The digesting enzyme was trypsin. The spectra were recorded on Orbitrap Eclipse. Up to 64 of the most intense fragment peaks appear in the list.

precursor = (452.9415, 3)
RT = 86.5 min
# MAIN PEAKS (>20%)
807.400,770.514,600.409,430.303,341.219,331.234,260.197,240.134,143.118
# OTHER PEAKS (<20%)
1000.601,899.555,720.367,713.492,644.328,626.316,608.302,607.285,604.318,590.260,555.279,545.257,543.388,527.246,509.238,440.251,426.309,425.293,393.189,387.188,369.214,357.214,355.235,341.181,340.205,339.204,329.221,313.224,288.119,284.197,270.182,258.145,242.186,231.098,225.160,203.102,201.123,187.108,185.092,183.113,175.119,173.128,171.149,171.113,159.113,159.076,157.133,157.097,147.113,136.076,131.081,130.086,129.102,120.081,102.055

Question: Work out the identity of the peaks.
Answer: 147.113: y1 +K; 260.197: y2 +L; 331.234: y3 +A; 430.303: y4 +V; 543.388: y5 +L; 600.409: y6 +G; 713.492: y7 +L; 770.514: y8 +G; 899.555: y9 +E; 1000.601: y10 +T; 159.076: b2 +AS; 258.145: b3 +V; 357.214: b4 +V; 644.328: b7 +TEG; 129.102: y1-18; 130.086: y1-17; 242.186: y2-18; 313.224: y3-18; 240.134: b3-18; 339.204: b4-18; 440.251: b5-18; 626.316: b7-18; 131.081: a2; 329.221: a4; 143.118: internal GL-28; 159.113: internal SV-28; 171.113: internal GL; 173.128: internal VT-28; 183.113: internal VT-18; 187.108: internal SV; 201.123: internal VT; 203.102: internal TE-28; 231.098: internal TE; 270.182: internal GLV; 284.197: internal LGL; 288.119: internal TEG; 341.219: internal GLGL; 387.188: internal VTEG; 102.055: immonium E

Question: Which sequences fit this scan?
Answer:
1. ASVVTEGLGLVALK | 0.99

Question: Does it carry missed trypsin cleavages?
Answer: Missed cleavages: none.

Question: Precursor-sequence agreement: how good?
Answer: Theoretical m/z = 452.9414, thus error = +0.2 ppm.

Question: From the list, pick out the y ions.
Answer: y1, y2, y3, y4, y5, y6, y7, y8, y9 and y10.